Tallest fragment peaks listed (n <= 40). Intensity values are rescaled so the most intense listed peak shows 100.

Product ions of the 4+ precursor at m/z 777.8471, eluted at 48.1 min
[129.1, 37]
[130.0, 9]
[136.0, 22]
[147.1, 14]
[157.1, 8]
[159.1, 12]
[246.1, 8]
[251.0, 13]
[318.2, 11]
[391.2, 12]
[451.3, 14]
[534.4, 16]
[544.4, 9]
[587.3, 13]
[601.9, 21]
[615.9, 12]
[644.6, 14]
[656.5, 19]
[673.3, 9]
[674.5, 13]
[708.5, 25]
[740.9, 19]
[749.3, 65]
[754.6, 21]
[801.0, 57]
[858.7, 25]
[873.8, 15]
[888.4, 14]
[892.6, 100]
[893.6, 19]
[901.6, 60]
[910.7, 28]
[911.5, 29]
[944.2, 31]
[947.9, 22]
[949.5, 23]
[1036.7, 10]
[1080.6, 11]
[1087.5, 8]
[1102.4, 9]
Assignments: y1 147.1 | y3 318.2 | y8 901.6 | y8++ 451.3 | y10 1087.5 | y10++ 544.4 | y15++ 801.0 | y15+++ 534.4 | y23+++ 858.7 | y25+++ 944.2 | b9++ 587.3 | b11++ 673.3 | y1-H2O 129.1 | a2 251.0 | y12++ or b10++ 644.6 | Imm-Y 136.0
Proposed sequence: DYKELEEEHN[+0.9840]GYPSEAEADQALRDGNK (0.85)
Modified residues: deamidation on N10
Chemical formula: C130H194N36O53
Calculated mass: 3107.3592 Da
Bonds covered: 9 of 26
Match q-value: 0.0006
From protein: phosphatidylinositol-3,5-bisphosphate 3-phosphatase (Mtmr1, F6T9H9)
Position in protein: 79-105
Organism: Mus musculus
Observed mass: 3107.359 Da
Stretches of unproven order: D1-Y2, K3-E4, L5-H9, N10-G11, P13-E17, A18-D19, Q20-D24, G25-N26

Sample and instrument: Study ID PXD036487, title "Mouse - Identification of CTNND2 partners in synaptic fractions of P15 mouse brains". The biological material was derived from Mus musculus. Experimental condition: strain: Swiss; material: brain synaptic membrane fraction; time: postnatal day 15. Proteolysis was carried out with trypsin. The instrument in this experiment was Orbitrap Fusion; ions were fragmented by HCD. Fragment masses are of low resolution, good to about 0.5 m/z.